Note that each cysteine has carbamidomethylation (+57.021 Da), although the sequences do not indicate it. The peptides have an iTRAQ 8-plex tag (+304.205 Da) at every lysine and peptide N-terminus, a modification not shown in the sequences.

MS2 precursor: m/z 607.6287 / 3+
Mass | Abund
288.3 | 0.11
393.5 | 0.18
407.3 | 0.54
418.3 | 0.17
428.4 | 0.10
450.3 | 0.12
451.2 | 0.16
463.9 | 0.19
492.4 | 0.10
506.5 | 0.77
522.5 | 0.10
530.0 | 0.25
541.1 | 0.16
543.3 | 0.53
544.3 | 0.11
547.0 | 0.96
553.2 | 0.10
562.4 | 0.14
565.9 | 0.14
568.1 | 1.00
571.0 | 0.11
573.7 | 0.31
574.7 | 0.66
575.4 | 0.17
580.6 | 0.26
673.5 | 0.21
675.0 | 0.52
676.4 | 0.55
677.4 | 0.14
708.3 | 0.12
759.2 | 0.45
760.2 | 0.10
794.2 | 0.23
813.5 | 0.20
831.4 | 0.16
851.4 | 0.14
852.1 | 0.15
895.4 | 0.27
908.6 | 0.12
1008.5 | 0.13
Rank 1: LEEHLGRM(+15.99)ENGDT
P(correct): 0.99
Mods: oxidation on M8 | Formula: C67[13C]7H121N22[15N]O28S | Calculated mass: 1819.8677 Da | Precursor mass error: -1.9 ppm | Intensity explained: 41% | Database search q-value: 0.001 | From protein: Coronin-1B (Coro1b, O89046) | Order taken from the database: R7-E9, N10-G11
Annotation:
mz,ion
895.4,y8
1008.5,y9
573.7,y10++
418.3,b1
676.4,b3
813.5,b4
407.3,b4++
463.9,b5++
492.4,b6++
708.3,b9++
794.2,b11++
530.0,b11+++
851.4,b12++
568.1,b12+++
908.6,b5-H2O
677.4,b3 13C

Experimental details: Material from Rattus rattus was analysed. Experimental condition: material: INS-1E insulinoma cells; strain: INS-1E. Proteolysis was carried out with trypsin. Acquisition details: instrument LTQ Orbitrap Velos, fragmentation CID. MS2 resolution: low (0.5 m/z tolerance).